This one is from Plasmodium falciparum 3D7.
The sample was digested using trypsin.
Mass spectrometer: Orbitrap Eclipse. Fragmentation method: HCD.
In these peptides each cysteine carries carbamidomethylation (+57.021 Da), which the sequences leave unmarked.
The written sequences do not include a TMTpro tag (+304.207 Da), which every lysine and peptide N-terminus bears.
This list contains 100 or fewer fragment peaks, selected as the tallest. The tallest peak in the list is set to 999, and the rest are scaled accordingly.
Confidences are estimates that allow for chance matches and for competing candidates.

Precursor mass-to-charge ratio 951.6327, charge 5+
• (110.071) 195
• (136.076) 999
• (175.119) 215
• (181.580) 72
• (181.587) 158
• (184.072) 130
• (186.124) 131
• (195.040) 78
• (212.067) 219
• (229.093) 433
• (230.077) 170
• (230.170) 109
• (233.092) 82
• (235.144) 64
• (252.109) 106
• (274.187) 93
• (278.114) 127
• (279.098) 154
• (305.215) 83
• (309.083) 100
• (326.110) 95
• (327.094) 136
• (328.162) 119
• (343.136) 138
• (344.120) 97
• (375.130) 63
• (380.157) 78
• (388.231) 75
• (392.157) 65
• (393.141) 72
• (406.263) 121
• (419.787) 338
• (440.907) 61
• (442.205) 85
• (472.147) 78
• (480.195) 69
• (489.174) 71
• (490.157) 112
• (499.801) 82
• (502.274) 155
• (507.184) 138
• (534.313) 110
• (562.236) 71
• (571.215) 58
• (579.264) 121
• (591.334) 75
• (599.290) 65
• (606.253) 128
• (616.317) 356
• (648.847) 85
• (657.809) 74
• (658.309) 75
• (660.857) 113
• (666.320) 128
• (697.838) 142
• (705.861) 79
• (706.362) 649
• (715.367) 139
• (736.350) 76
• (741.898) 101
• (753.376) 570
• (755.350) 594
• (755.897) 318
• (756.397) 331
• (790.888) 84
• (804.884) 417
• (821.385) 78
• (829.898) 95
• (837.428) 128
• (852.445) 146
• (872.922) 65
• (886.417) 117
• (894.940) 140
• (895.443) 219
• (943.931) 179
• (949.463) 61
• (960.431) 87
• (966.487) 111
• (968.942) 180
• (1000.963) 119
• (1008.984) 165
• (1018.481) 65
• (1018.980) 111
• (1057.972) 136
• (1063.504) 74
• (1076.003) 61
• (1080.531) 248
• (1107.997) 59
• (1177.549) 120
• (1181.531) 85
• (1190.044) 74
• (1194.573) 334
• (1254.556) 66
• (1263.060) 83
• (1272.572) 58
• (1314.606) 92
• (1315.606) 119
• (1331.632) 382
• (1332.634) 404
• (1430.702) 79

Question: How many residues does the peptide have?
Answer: The peptide has 34 residues.

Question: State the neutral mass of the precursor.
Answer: 4753.127 Da, where the mass equals 5 times (m/z − 1.00728).

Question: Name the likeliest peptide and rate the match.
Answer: TKCS[+79.9663]NDDVYDNNVYNNNVYDNNVHNNNVHNNNVR - 0.99

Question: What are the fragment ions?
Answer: 110.071 [H immonium], 136.076 [Y immonium], 175.119 [y1], 229.093 [internal NN], 230.077 [internal ND], 252.109 [internal HN], 274.187 [y2], 278.114 [internal YN], 279.098 [internal YD], 305.215 [cleaved tag], 328.162 [internal NNV], 343.136 [internal NNN], 344.120 [internal DNN], 388.231 [y3], 392.157 [internal YNN], 393.141 [internal YDN], 406.263 [b1], 419.787 [b2^2+], 442.205 [internal NNNV], 480.195 [internal HNNN], 499.801 [b3^2+], 502.274 [y4], 507.184 [internal YDNN], 534.313 [b4-H3PO4^2+], 591.334 [b5-H3PO4^2+], 599.290 [y5-NH3], 616.317 [y5], 648.847 [b6-H3PO4^2+], 657.809 [y11-NH3^2+], 658.309 [y11-NH3^2+ M+1], 666.320 [y11^2+], 697.838 [b6^2+], 706.362 [b7-H3PO4^2+], 736.350 [y6-NH3], 753.376 [y6], 755.350 [b7^2+], 755.897 [b8-H3PO4^2+], 756.397 [b8-H3PO4^2+ M+1], 804.884 [b8^2+], 821.385 [y14-NH3^2+], 829.898 [y14^2+], 837.428 [b9-H3PO4^2+], 852.445 [y7], 886.417 [b9^2+], 894.940 [b10-H3PO4^2+], 895.443 [b10-H3PO4^2+ M+1], 943.931 [b10^2+], 949.463 [y8-NH3], 960.431 [y16-NH3^2+], 966.487 [y8], 968.942 [y16^2+], 1008.984 [b12-H3PO4^2+], 1018.481 [y17^2+], 1018.980 [y17^2+ M+1], 1057.972 [b12^2+], 1063.504 [y9-NH3], 1080.531 [y9], 1177.549 [y10-NH3], 1194.573 [y10], 1314.606 [y11-NH3], 1315.606 [y11-NH3 M+1], 1331.632 [y11], 1332.634 [y11 M+1], 1430.702 [y12]

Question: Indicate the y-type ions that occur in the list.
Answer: y1, y2, y3, y4, y5, y6, y7, y8, y9, y10, y11, y12, y14, y16 and y17.

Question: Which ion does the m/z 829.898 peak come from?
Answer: m/z 829.898, ion y14^2+, the last 14 residues (NNVHNNNVHNNNVR), charge 2+.

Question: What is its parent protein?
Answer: DNA mismatch repair protein (PF3D7_0505500, Q8I447), residues 141 to 174.

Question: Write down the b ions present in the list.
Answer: b1, b2, b3, b6, b7, b8, b9, b10 and b12.